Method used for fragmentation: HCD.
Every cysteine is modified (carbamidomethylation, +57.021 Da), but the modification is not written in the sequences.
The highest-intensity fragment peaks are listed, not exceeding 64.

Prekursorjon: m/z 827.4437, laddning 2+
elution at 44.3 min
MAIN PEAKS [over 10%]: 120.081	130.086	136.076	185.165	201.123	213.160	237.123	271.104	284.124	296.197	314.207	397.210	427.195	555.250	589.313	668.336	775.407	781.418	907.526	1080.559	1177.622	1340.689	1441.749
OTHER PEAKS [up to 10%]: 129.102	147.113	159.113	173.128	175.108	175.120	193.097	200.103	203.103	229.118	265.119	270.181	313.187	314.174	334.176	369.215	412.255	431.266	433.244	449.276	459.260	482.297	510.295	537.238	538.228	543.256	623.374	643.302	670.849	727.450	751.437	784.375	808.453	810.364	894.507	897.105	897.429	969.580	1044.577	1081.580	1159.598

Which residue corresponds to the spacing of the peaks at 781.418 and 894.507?
With a residue mass of 113.084, leucine or isoleucine (L/I) matches the gap of 113.089.

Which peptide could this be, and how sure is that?
IVTYPGELLLQGVHD
Chance of being right: 99%

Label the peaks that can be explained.
immonium Y = 136.076, int VT-CO = 173.128, a2 = 185.165, int VT = 201.123, b2 = 213.160, int TY-CO = 237.123, int TY = 265.119, y2 = 271.104, int PGE = 284.124, b3-H2O = 296.197, b3 = 314.207, int PGEL = 397.210, int LLQG = 412.255, y4 = 427.195, b4-H2O = 459.260, int PGELL = 510.295, y5-H2O = 537.238, y5-NH3 = 538.228, y5 = 555.250, y11++ = 589.313, int PGELLL = 623.374, y6 = 668.336, y12++ = 670.849, y7 = 781.418, y8 = 894.507, y10 = 1080.559, y11-H2O = 1159.598, y11 = 1177.622, y12 = 1340.689, y13 = 1441.749